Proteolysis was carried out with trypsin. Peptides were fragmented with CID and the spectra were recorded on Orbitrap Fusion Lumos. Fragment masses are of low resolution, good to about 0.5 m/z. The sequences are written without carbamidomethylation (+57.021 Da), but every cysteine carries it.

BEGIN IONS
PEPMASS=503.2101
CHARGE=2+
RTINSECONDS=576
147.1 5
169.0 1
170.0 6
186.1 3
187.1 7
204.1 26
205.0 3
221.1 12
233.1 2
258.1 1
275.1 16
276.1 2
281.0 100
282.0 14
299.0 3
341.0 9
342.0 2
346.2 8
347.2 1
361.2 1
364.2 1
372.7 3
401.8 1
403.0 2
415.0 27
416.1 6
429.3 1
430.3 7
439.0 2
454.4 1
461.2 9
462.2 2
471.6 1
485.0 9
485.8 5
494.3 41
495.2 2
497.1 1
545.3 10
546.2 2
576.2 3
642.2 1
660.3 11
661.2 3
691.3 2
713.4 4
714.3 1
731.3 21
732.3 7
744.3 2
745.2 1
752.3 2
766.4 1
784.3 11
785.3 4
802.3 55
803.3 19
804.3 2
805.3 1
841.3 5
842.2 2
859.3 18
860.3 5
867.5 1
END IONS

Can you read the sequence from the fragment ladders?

Given a precursor m/z of 503.2101 and a charge of 2+, the neutral mass equals 1004.406 Da.

y ladder as read from the C-terminus, with water plus a proton (19.018) as the base:
y1 147.1: +128.1 = K/Q
y2 204.1: +57.0 = G
y3 275.1: +71.0 = A
y4 346.2: +71.1 = A
y5 461.2: +115.0 = D
y6 576.2: +115.0 = D
y7 691.3: +115.1 = D
End of the y ladder to MH+: 314.1 = possibly K/Q + W (order not shown)

Reading the b ions from the N-terminus, with a proton (1.007) as the start:
b? 430.3: +429.3 = a gap that this step does not resolve
b? 545.3: +115.0 = D
b? 660.3: +115.0 = D
b? 731.3: +71.0 = A
b? 802.3: +71.0 = A
b? 859.3: +57.0 = G
Whole peptide (MH+, less water) minus the last b ion: 128.1 = K/Q

These steps get as far as [314.1]DDDAAG(K/Q), leaving the gaps open.

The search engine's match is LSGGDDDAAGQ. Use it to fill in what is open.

The gap of 314.1 is LSGG, calculated 314.159.
Its calculated mass is 1004.405 Da, and the precursor gives 1004.406.

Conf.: 99%
Peak assignments:
147.1	y1
204.1	y2
275.1	y3
346.2	y4
461.2	y5
576.2	y6
691.3	y7
430.3	b5
545.3	b6
660.3	b7
731.3	b8
802.3	b9
859.3	b10
186.1	y2-H2O
187.1	y2-NH3
713.4	b8-H2O
784.3	b9-H2O
841.3	b10-H2O
494.3	parent-H2O^2
462.2	y5 iso1
546.2	b6 iso1
661.2	b7 iso1
714.3	b8-H2O iso1
732.3	b8 iso1
785.3	b9-H2O iso1
803.3	b9 iso1
842.2	b10-H2O iso1
860.3	b10 iso1